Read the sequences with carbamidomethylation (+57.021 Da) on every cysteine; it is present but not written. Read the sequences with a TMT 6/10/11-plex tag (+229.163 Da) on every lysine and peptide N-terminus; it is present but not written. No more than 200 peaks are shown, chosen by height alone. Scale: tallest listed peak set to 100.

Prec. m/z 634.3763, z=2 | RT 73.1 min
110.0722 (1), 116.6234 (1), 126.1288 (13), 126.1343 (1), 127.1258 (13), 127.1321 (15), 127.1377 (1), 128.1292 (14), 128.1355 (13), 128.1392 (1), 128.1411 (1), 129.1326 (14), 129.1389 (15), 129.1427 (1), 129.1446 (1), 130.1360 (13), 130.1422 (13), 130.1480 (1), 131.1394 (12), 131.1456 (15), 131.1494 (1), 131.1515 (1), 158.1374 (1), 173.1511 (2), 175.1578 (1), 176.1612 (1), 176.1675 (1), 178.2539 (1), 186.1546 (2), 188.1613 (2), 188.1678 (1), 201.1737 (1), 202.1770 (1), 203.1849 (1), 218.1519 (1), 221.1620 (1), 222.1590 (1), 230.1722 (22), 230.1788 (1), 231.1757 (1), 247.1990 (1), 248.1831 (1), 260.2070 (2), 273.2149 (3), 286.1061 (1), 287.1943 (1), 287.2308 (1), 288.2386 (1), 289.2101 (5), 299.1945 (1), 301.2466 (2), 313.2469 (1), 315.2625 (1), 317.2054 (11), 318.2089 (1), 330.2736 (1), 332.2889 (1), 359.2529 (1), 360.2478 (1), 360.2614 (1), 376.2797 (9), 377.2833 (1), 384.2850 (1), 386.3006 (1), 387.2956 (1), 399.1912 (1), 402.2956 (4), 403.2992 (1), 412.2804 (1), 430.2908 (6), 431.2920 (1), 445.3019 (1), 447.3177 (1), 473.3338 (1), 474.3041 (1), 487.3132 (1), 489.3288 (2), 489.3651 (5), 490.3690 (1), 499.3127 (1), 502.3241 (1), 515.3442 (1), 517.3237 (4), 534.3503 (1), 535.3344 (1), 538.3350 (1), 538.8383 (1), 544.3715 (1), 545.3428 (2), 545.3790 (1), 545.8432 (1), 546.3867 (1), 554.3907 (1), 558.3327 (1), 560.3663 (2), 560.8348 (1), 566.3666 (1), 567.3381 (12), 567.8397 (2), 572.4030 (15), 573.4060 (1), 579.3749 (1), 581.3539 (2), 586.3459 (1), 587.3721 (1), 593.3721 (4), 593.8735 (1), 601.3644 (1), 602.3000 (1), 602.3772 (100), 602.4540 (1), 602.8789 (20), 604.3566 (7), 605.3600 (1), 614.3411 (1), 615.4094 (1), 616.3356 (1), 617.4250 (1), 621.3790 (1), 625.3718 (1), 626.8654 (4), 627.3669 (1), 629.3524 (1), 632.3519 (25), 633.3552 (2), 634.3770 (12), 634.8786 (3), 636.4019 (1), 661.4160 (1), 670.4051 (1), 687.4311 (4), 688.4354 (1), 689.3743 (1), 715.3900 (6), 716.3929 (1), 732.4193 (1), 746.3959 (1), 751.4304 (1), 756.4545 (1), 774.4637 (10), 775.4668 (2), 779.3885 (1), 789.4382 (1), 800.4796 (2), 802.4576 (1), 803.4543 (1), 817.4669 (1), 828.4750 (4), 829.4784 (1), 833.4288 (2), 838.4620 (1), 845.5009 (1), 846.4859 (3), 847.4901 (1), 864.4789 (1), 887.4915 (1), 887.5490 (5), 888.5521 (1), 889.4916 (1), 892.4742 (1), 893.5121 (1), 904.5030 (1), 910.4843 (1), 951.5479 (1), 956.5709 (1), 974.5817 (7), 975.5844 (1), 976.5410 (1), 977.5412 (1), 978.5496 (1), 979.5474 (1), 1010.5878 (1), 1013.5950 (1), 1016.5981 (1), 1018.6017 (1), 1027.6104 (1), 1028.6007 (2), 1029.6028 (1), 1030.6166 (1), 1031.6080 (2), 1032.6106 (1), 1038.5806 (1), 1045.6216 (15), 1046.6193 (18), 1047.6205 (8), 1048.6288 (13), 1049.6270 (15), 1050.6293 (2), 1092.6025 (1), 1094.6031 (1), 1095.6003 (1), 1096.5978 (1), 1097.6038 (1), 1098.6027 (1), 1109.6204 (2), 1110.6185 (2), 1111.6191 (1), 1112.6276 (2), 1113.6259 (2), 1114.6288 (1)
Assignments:
376.28 y1 +K
489.37 y2 +L
636.40 y3 +M[Oxidation]
751.43 y4 +D
838.46 y5 +S
951.55 y6 +L
317.21 b1 +S
430.29 b2 +L
517.32 b3 +S
632.35 b4 +D
779.39 b5 +M[Oxidation]
892.47 b6 +L
359.25 y1-NH3
572.40 y3-CH4SO
687.43 y4-CH4SO
774.46 y5-CH4SO
887.55 y6-CH4SO
412.28 b2-H2O
499.31 b3-H2O
614.34 b4-H2O
715.39 b5-CH4SO
828.48 b6-CH4SO
289.21 a1
402.30 a2
489.33 a3
604.36 a4
864.48 a6
602.38 precursor-CH4SO^2
625.37 precursor-H2O^2
634.38 precursor^2
230.17 intact tag
126.13 tag reporter
126.13 tag reporter
127.13 tag reporter
127.13 tag reporter
127.14 tag reporter
128.13 tag reporter
128.14 tag reporter
128.14 tag reporter
128.14 tag reporter
129.13 tag reporter
129.14 tag reporter
129.14 tag reporter
129.14 tag reporter
130.14 tag reporter
130.14 tag reporter
130.15 tag reporter
131.14 tag reporter
131.15 tag reporter
131.15 tag reporter
131.15 tag reporter
231.18 intact tag isotope
318.21 b1 isotope
377.28 y1 isotope
403.30 a2 isotope
431.29 b2 isotope
490.37 y2 isotope
573.41 y3-CH4SO isotope
602.88 precursor-CH4SO^2 isotope
605.36 a4 isotope
633.36 b4 isotope
634.88 precursor^2 isotope
688.44 y4-CH4SO isotope
716.39 b5-CH4SO isotope
775.47 y5-CH4SO isotope
829.48 b6-CH4SO isotope
888.55 y6-CH4SO isotope
Proposed sequence: SLSDM[Oxidation]LK (99%)
Formula: C49[13C]8H100N10[15N]2O17S
Share of listed intensity explained: 70%
Bonds covered: 6 of 6
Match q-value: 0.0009
Protein: DNA-directed RNA polymerase subunit beta' (rpoC, Q250N9)
Neutral mass: 1266.738 Da
Order taken from the database: none

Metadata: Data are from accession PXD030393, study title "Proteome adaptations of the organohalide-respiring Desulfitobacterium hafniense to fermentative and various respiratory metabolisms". Taxon: Desulfitobacterium hafniense DCB-2. Desulfitobacterium hafniense strain DCB-2 was grown in six conditions (pyruvate fermentation and five respiratory combinations of electron donors: pyruvate, lactate, H2; and acceptors: fumarate, the organohalide 3-chloro-4-hydroxyphenylacetate) to identify proteins linked to each energy metabolism. Triplicate cultures (18 samples) were split over two TMT10plex sets with a pooled bridge channel, each set fractionated into 12 OFF-Gel fractions. Sample details: strain: DCB-2; material: cells; extract: OFF-Gel peptide fraction; fraction: 05. Proteins were digested with trypsin. The instrument was Orbitrap Fusion Lumos, and the fragmentation method was HCD.